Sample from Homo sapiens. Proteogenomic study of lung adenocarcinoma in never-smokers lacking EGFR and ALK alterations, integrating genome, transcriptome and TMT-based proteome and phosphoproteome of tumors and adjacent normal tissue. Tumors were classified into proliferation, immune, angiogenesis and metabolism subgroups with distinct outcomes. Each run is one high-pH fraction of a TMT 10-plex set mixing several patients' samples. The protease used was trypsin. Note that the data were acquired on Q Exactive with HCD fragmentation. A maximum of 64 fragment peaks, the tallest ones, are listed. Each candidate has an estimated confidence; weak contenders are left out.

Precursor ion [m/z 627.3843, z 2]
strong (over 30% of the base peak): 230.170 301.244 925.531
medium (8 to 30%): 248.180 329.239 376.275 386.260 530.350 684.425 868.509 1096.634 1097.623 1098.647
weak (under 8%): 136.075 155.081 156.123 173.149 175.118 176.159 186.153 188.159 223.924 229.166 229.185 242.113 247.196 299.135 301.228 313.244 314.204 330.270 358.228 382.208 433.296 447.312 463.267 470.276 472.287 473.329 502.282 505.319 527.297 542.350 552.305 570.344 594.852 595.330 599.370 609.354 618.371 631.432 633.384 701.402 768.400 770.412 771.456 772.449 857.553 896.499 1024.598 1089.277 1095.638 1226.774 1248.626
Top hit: (tmt)-VGPSGPPGK(tmt)
Certainty: secure
Molecular formula: C51[13C]8H98N12[15N]2O15
Bonds covered: 8 of 8
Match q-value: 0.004
Source protein: Collagen alpha-1(III) chain (COL3A1, P02461)
Protein's organism: Homo sapiens
Neutral mass: 1252.754 Da
Termini: one end was not made by the enzyme
Stretches of unproven order: none
Identified fragments: 230.17 tag ion; 925.53 y8; 301.24 a1; 329.24 b1; 376.28 y1; 386.26 b2; 530.35 y3; 684.43 y5; 868.51 y7; 570.34 b4; 771.46 y6; 542.35 a4; 463.27 y8^2; 314.20 y4^2; 433.30 y2; 155.08 int(GP); 609.35 b5-H2O; 242.11 int(GPS); 299.14 int(GPSG)